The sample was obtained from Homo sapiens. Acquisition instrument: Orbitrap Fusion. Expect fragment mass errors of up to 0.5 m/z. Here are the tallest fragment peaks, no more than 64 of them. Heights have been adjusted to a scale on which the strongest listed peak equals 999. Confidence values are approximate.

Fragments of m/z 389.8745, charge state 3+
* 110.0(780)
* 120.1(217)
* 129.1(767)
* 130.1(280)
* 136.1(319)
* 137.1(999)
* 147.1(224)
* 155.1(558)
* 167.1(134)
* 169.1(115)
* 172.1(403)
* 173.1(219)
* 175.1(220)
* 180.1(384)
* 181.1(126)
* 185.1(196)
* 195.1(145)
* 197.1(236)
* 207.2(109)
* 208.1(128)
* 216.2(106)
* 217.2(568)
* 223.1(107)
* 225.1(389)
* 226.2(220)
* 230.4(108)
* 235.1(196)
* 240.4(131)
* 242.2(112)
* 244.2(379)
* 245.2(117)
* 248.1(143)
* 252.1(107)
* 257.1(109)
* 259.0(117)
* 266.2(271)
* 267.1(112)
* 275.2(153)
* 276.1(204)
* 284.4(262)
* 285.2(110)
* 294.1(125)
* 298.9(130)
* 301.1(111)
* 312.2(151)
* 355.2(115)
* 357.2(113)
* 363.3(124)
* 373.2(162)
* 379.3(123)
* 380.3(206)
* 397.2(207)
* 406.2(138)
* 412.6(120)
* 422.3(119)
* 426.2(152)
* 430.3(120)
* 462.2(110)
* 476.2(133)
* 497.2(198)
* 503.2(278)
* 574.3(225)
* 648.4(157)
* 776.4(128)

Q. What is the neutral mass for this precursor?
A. Neutral mass = 3 × (m/z − 1.00728) = 1166.602 Da.

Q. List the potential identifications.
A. MIM(+15.99)QDK(+8.01)LEK(+8.01) (prob. 95%)

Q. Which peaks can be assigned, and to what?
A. {"y1": 155.1, "y3": 397.2, "y5": 648.4, "y6": 776.4, "y7(2+)": 462.2, "y1-18": 137.1, "y2-18": 266.2, "a2 or y5(3+)": 217.2}

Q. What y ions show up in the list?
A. y1, y3, y5, y6 and y7.

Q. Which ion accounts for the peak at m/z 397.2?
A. The ion y3 gives the peak at m/z 397.2; it corresponds to the last 3 residues (LEK), charge 1+.

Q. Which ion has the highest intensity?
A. m/z 137.1 is identified as y1-18, representing the last residue (K), charge 1+ after loss of water.